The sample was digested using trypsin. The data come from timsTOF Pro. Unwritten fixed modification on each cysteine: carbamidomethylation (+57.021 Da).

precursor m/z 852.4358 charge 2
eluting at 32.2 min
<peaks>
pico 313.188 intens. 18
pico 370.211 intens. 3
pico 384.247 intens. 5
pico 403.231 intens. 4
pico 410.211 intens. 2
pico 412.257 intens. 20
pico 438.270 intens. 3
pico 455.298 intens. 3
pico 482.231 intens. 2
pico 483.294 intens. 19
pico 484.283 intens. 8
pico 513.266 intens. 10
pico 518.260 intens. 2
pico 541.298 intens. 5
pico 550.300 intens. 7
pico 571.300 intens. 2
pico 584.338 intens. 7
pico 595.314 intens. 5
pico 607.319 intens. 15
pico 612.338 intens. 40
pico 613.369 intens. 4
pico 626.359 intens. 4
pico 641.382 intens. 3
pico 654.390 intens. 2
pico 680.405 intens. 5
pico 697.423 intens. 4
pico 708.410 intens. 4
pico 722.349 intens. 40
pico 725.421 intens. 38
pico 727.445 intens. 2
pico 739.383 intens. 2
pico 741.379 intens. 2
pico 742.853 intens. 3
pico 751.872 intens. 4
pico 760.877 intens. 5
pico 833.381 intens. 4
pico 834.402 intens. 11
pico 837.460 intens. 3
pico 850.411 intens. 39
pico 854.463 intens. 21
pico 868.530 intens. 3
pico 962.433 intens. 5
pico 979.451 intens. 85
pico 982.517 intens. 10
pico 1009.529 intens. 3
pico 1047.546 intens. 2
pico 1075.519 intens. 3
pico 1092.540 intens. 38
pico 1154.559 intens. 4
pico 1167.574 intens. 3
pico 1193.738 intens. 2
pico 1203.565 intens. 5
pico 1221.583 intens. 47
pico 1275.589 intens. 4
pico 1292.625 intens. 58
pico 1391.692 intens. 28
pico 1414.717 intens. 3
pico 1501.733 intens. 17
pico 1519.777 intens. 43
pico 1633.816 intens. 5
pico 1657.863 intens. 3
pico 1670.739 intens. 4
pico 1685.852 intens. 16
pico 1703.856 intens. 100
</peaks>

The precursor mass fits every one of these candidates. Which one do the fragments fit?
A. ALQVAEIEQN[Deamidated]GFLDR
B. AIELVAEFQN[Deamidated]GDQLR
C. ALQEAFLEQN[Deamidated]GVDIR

A, ALQVAEIEQN[Deamidated]GFLDR. The b and y ions that match come to 18 for A, 0 for B and 4 for C.

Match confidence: 0.99
Peak annotations: parent (1703.856); y8 (979.451); y11 (1292.625); y10 (1221.583); y6 (722.349); b6 (612.338); y7 (850.411); b7 (725.421); y9 (1092.540); y12 (1391.692); b8 (854.463); b4 (412.257); b5 (483.294); b3 (313.188); y13-H2O (1501.733); y5 (607.319); b9 (982.517); y4 (550.300); a6 (584.338); y8-NH3 (962.433); b6-NH3 (595.314); y10-H2O (1203.565); a7 (697.423); y11-NH3 (1275.589); y3 (403.231); y7-NH3 (833.381); a5 (455.298); b13 (1414.717); y9-NH3 (1075.519)